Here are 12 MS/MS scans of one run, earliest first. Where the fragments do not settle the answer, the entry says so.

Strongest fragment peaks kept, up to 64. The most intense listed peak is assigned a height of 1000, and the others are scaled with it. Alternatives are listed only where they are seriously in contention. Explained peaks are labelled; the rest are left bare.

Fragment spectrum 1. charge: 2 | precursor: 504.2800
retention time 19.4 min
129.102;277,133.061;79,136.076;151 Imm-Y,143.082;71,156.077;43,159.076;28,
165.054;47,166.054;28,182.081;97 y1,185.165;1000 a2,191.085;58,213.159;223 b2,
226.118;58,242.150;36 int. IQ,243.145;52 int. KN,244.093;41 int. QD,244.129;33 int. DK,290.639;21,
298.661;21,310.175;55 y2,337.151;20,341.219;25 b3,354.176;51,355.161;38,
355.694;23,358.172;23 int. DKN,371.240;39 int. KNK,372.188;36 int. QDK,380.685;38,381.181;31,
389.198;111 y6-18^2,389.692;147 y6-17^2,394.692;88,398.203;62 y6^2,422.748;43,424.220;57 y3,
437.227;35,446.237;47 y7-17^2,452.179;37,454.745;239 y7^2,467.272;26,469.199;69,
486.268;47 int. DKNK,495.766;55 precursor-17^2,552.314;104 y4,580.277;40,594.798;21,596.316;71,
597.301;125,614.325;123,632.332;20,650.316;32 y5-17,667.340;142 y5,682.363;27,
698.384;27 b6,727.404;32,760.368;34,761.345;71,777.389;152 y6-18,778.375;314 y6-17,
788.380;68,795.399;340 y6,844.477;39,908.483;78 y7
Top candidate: VIQDKNKY, secure
Error: +0.7 ppm
Intensity explained: 66%
Organism: Homo sapiens
Neutral mass: 1006.545 Da

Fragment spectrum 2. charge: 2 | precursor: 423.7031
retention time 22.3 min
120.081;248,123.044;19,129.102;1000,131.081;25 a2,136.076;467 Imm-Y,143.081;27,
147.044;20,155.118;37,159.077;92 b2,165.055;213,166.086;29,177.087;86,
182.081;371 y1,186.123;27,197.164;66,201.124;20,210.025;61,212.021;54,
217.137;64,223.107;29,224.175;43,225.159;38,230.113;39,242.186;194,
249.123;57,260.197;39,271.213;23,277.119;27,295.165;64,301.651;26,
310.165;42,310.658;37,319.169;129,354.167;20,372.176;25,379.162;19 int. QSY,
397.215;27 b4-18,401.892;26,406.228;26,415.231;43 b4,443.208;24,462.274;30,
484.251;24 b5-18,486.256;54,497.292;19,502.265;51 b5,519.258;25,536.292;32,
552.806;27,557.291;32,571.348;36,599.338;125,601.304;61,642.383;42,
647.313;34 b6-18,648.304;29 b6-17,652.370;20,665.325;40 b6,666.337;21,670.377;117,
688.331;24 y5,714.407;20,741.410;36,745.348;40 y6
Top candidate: TGKQSYY, probable
Error: -0.3 ppm
Intensity explained: 26%
Organism: Homo sapiens
Neutral mass: 845.392 Da

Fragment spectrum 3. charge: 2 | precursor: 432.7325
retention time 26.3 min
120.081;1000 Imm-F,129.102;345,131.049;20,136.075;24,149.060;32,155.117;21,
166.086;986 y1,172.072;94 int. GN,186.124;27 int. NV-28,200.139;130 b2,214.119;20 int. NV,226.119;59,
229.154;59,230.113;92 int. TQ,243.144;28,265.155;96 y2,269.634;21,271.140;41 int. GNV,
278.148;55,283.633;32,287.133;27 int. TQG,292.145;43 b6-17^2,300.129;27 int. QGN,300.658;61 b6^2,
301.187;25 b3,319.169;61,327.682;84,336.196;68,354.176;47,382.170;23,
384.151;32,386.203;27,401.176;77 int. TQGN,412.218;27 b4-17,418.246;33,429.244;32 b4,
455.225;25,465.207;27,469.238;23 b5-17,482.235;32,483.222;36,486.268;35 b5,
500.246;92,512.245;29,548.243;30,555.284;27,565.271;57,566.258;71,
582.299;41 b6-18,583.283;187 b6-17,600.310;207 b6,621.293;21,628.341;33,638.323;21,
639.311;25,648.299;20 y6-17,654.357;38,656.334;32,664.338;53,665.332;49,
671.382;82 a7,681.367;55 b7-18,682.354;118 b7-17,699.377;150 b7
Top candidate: AKTQGNVF, probable
Error: +0.4 ppm
Intensity explained: 68%
Organism: Homo sapiens
Neutral mass: 863.450 Da

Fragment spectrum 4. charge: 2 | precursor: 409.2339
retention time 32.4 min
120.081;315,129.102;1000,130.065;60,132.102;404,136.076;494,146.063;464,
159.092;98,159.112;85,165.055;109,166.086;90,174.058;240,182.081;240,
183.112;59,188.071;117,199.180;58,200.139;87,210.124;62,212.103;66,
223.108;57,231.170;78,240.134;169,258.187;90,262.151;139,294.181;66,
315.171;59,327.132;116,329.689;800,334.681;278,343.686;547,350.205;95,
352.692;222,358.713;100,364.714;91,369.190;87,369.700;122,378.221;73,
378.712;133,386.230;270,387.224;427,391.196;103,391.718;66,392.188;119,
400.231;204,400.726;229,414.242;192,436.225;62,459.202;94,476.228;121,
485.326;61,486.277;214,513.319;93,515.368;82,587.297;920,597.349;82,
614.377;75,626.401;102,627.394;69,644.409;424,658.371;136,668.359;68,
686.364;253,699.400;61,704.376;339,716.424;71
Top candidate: no confident match
Neutral mass: 816.453 Da

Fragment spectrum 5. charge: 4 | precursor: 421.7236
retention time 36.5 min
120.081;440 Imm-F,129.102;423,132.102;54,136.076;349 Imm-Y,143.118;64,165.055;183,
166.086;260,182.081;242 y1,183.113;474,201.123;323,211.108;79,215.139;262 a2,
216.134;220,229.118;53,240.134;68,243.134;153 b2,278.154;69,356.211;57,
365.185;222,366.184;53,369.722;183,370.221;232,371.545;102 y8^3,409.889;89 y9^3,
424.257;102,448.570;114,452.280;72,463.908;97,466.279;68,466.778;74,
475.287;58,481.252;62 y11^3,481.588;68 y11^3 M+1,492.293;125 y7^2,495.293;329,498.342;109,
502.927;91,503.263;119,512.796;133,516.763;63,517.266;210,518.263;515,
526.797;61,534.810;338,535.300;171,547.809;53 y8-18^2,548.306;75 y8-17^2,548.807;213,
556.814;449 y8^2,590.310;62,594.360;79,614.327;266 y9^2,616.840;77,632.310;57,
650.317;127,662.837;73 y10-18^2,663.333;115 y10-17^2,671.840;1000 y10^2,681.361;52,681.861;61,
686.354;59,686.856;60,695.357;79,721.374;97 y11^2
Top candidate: IEVDDERKLRTFY, probable
Error: +1.5 ppm
Intensity explained: 38%
Organism: Homo sapiens
Neutral mass: 1682.865 Da

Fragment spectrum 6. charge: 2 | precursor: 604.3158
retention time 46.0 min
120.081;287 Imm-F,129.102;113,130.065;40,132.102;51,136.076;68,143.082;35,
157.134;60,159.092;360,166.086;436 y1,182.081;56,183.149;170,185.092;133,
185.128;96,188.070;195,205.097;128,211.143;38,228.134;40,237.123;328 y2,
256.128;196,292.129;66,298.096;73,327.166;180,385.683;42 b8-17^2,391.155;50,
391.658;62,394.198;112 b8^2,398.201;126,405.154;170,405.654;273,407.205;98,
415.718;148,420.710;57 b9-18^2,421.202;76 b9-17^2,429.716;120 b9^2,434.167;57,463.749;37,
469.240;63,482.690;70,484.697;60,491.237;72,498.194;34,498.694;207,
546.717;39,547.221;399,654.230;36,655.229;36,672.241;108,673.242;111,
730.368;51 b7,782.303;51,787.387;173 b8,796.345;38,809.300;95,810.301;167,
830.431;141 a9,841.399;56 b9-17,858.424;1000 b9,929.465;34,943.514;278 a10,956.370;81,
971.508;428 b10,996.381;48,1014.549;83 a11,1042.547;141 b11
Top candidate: AGLRSMNGALAF, probable
Error: -0.7 ppm
Intensity explained: 44%
Organism: Homo sapiens
Neutral mass: 1206.617 Da

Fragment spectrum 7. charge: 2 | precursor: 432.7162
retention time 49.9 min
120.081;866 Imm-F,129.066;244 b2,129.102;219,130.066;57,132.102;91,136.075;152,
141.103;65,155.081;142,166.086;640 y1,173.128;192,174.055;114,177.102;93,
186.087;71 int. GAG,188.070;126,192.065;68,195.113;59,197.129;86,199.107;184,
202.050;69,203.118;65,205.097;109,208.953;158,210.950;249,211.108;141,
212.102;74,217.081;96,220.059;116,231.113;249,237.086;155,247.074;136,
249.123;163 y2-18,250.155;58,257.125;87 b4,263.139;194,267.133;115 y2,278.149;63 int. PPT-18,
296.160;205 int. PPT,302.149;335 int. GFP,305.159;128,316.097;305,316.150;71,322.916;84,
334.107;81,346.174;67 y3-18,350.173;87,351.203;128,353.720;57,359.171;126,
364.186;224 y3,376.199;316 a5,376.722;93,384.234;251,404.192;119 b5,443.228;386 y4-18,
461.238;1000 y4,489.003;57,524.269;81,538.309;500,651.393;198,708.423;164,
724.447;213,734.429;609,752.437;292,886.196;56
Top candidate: AGAGFPPTF, probable
Error: +0.1 ppm
Intensity explained: 41%
Organism: Homo sapiens
Neutral mass: 863.418 Da

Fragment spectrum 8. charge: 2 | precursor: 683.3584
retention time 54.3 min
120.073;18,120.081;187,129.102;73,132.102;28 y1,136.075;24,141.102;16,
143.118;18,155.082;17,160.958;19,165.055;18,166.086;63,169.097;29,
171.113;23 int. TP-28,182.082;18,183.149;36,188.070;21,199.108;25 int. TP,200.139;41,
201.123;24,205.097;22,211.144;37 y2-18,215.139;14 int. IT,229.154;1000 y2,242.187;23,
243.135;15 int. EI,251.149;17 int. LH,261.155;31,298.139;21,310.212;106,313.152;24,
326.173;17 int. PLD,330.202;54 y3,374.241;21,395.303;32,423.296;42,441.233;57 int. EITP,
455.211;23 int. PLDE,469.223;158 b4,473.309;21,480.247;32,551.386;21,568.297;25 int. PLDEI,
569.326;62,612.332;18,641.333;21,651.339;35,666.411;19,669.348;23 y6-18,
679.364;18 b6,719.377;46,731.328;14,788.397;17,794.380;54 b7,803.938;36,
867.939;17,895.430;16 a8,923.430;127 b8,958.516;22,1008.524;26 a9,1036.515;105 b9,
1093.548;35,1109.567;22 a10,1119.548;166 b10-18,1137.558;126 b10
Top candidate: SMLHPLDEITPL, secure
Error: +0.9 ppm
Intensity explained: 62%
Organism: Homo sapiens
Neutral mass: 1364.702 Da

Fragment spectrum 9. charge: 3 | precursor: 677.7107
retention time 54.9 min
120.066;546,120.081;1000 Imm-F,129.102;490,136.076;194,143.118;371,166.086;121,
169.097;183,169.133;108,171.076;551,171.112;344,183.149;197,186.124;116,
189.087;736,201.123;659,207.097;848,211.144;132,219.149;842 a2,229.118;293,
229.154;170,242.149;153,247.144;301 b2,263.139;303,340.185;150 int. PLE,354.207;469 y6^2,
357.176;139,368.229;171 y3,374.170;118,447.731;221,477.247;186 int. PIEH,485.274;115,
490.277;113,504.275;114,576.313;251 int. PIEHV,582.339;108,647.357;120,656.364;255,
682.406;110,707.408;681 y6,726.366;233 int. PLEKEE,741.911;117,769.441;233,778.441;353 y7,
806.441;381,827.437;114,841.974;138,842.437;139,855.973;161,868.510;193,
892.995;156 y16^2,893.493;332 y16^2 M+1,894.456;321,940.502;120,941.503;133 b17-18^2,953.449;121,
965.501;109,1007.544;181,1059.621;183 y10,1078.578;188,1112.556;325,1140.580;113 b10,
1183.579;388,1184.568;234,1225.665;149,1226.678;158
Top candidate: VFPLEKEEPAIAPIEHVL, probable
Error: +0.7 ppm
Intensity explained: 32%
Organism: Homo sapiens
Neutral mass: 2030.110 Da

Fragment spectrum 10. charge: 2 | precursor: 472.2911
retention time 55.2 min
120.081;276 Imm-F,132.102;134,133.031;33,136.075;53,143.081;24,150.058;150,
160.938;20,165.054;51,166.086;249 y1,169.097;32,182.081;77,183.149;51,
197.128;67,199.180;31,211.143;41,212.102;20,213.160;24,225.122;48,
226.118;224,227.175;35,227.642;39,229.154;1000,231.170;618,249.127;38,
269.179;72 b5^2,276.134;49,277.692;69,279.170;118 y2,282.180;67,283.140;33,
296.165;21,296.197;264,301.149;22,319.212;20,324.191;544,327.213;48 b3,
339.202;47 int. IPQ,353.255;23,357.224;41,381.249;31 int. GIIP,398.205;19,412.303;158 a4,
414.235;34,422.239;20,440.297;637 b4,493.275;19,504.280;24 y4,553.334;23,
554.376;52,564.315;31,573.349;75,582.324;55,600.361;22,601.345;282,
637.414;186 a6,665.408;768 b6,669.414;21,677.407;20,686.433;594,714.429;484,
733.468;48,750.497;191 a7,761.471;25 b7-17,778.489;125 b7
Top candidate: RGIIPQLF, probable
Error: +2.7 ppm
Intensity explained: 34%
Organism: Homo sapiens
Neutral mass: 942.568 Da

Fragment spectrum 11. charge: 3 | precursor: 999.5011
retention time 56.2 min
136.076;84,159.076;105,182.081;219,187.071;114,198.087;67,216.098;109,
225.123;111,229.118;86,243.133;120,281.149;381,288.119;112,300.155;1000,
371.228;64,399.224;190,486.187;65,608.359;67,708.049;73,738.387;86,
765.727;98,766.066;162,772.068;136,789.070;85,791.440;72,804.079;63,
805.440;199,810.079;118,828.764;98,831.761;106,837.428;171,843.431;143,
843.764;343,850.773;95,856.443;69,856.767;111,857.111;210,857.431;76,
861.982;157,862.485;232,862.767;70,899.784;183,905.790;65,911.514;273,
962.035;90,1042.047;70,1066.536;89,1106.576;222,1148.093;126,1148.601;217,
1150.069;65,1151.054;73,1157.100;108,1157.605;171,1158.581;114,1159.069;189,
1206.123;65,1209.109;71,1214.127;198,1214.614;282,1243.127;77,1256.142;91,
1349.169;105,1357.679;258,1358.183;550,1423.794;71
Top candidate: unidentified
Neutral mass: 2995.481 Da

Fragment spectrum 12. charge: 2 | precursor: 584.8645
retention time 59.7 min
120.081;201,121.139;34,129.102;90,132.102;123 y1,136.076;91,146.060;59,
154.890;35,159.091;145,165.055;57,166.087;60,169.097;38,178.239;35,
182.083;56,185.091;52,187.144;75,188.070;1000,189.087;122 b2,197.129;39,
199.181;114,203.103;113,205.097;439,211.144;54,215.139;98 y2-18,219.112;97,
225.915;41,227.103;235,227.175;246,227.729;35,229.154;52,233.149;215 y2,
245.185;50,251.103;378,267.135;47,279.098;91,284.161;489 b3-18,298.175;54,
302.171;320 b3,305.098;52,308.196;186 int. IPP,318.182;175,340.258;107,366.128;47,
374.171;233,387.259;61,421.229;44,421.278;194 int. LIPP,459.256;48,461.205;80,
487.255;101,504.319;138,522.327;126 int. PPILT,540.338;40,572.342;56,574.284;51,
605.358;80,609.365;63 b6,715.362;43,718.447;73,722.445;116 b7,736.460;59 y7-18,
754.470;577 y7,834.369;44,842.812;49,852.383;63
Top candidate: TSLIPPILTTL, secure
Error: +2.5 ppm
Intensity explained: 32%
Organism: Homo sapiens
Neutral mass: 1167.714 Da

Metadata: Origin (species): Homo sapiens. Sample conditions: strain: HEK 293T; extract: chymotrypsin digest. Digestion of the proteins employed chymotrypsin. Acquired on Q Exactive with HCD.